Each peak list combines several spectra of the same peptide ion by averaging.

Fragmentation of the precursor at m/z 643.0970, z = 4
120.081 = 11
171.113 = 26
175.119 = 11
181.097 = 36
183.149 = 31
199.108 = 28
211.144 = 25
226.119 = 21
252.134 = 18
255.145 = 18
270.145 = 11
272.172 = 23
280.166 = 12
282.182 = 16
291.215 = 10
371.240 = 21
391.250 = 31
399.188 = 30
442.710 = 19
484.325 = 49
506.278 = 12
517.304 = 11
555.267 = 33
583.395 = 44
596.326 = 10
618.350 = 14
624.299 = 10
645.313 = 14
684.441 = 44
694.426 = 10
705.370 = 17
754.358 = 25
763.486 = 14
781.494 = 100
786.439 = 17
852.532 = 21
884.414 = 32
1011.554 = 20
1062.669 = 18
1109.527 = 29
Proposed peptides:
* (itraq4)-RFST(ph)PAPQPTAEPLAPTVLVPR - 55%
* (itraq4)-RFS(ph)TPAPQPTAEPLAPTVLVPR - 40%
The fragments leave the site open.
Organism: Mus musculus
Marked peaks for the first candidate: 175.119 (y1) | 272.172 (y2) | 371.240 (y3) | 484.325 (y4) | 583.395 (y5) | 684.441 (y6) | 781.494 (y7) | 391.250 (y7^2) | 852.532 (y8) | 1062.669 (y10) | 884.414 (b6) | 442.710 (b6^2) | 1109.527 (b8) | 555.267 (b8^2) | 754.358 (b12^2) | 255.145 (y2-17) | 763.486 (y7-18) | 517.304 (b3-18) | 618.350 (b4-98) | 786.439 (b6-98) | 1011.554 (b8-98) | 506.278 (b8-98^2) | 645.313 (b10-18^2) | 705.370 (b12-98^2) | 171.113 (int(PT-28)) | 181.097 (int(PT-18)) | 183.149 (int(PL-28)) | 199.108 (int(PT)) | 211.144 (int(PL)) | 226.119 (int(PQ)) | 252.134 (int(PTA-18)) | 270.145 (int(PTA)) | 282.182 (int(PLA)) | 399.188 (int(PTAE)) | 624.299 (int(PQPTAE)) | 120.081 (Imm-F)

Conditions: The analysed material came from Mus musculus. Fragmentation | HCD.